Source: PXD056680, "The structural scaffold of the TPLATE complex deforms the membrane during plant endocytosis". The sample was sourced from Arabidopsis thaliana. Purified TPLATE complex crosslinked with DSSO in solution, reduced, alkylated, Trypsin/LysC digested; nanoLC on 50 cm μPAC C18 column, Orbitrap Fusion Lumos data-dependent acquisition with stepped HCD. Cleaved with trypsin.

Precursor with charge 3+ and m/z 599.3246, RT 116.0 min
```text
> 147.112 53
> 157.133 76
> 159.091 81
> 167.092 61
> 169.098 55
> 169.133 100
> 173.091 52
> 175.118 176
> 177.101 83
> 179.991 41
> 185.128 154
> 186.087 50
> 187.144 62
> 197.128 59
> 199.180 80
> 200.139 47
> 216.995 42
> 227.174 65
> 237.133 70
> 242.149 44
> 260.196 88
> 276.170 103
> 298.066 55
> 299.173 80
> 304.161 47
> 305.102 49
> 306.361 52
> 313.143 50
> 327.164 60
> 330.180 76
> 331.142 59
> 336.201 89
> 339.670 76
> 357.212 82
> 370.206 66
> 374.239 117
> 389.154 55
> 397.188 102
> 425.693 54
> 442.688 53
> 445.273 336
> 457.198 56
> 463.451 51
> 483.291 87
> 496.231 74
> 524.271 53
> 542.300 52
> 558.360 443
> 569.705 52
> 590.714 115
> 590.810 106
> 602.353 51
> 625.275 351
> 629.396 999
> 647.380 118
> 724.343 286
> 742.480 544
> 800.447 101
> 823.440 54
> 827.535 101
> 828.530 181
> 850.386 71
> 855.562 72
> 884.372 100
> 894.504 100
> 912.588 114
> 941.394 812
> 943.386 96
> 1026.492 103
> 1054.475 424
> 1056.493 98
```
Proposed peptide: VHVC[Carbamidomethyl]EVC[Carbamidomethyl]GLIAIANLK
Probability correct: 0.99
Modifications: carbamidomethylation on C4 and carbamidomethylation on C7
Mass error: +2.0 ppm
Explained intensity: 64%
Cleavages seen: 14 of 15
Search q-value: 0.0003
Order taken from the database: V1-H2
Fragment assignments: 147.112 is y1 | 157.133 is IA-CO internal | 185.128 is IA internal | 186.087 is AN internal | 199.180 is LI-CO internal | 227.174 is LI internal | 237.133 is b2 | 260.196 is y2 | 299.173 is IAN internal | 313.143 is b5 2+ | 331.142 is C[Carbamidomethyl]GL internal | 336.201 is b3 | 357.212 is y3-NH3 | 370.206 is AIAN internal | 374.239 is y3 | 442.688 is b7 2+ | 445.273 is y4 | 496.231 is b4 | 558.360 is y5 | 625.275 is b5 | 629.396 is y6 | 724.343 is b6 | 742.480 is y7 | 855.562 is y8 | 884.372 is b7 | 912.588 is y9 | 941.394 is b8 | 1054.475 is b9